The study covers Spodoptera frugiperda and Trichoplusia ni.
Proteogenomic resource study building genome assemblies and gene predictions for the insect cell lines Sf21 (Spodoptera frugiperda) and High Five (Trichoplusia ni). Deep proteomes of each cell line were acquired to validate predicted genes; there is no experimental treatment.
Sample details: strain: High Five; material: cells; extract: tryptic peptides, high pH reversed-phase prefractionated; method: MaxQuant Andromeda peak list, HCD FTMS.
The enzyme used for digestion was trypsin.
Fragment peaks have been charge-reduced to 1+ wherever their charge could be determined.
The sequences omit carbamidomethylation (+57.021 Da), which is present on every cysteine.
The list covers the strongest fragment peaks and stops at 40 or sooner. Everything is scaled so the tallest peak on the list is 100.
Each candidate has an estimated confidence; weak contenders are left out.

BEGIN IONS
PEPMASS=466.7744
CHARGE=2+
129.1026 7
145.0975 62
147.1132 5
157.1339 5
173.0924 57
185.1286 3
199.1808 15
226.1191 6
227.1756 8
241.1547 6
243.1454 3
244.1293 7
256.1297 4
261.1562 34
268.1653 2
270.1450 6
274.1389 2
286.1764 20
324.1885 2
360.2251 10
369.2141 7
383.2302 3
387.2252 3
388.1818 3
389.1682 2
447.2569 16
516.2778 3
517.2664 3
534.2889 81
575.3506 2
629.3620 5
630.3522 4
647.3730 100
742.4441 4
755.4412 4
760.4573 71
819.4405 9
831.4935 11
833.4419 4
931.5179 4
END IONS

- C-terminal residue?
  K = lysine.

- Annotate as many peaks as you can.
  y1-H2O 129.1026; a2 145.0975; y1 147.1132; int(AI-CO) 157.1339; b2 173.0924; int(AI) 185.1286; int(IL-CO) 199.1808; int(IL) 227.1756; y2-H2O 243.1454; y2-NH3 244.1293; int(SSV-H2O) 256.1297; y2 261.1562; b3-H2O 268.1653; int(SSV) 274.1389; b3 286.1764; y6^2 324.1885; y3 360.2251; int(LSSV) 387.2252; int(SSVN) 388.1818; y4 447.2569; y5-H2O 516.2778; y5-NH3 517.2664; y5 534.2889; y6-H2O 629.3620; y6-NH3 630.3522; y6 647.3730; y7-H2O 742.4441; y7 760.4573; y8 831.4935

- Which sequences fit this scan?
  TAILSSVNK 0.99

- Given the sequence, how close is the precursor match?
  theoretical_mz=466.7742; error=+0.4 ppm.

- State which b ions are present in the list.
  b2 and b3.